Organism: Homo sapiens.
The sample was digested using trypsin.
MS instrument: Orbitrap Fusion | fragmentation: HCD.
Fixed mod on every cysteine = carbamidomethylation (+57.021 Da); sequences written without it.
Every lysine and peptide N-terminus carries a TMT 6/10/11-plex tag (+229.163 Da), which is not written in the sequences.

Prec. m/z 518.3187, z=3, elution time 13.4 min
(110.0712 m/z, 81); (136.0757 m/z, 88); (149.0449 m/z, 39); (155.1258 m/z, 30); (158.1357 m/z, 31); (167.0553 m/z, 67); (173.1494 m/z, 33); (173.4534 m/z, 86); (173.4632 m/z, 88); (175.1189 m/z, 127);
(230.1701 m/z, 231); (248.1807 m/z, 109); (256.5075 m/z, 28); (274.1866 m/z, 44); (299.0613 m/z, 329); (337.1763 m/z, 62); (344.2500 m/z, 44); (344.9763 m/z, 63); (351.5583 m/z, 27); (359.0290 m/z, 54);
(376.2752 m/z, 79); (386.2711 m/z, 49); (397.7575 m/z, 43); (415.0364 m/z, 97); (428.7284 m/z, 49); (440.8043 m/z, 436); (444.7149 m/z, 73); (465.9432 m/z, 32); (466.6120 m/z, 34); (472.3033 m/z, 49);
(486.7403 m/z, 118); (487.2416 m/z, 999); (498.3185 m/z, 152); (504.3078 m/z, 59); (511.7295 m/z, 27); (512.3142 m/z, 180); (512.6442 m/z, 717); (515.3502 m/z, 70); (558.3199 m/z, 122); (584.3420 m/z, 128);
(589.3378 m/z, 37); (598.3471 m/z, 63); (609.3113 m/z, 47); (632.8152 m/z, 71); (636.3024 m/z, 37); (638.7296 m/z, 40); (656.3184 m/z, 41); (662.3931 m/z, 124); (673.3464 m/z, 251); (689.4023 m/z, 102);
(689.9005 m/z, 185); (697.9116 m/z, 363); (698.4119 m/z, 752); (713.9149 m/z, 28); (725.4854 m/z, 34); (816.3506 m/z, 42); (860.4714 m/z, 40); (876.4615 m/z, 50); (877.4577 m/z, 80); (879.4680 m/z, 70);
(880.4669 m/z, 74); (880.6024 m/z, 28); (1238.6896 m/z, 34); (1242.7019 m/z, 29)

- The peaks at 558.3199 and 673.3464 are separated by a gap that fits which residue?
  Gap: 115.0265 | Match: aspartate (D) | Residue mass: 115.0269

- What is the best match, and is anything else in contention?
  RGDDFKK (confidence 85%); else anything else (confidence 15%)

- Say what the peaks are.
  m/z 376.2752: y1
m/z 880.6024: y3
m/z 440.8043: y3++
m/z 498.3185: y4++
m/z 584.3420: y6++
m/z 386.2711: b1
m/z 558.3199: b3
m/z 673.3464: b4
m/z 337.1763: b4++
m/z 589.3378: b6++
m/z 656.3184: b4-NH3
m/z 512.3142: prec-H2O+++
m/z 512.6442: prec-NH3+++
m/z 230.1701: intact tag

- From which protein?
  UBX domain-containing protein 4 (UBXN4, Q92575), residues 474 to 480.

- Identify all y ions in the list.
  y1, y3, y4 and y6.

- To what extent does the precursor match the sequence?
  Computed m/z 518.3187, giving +0.1 ppm error.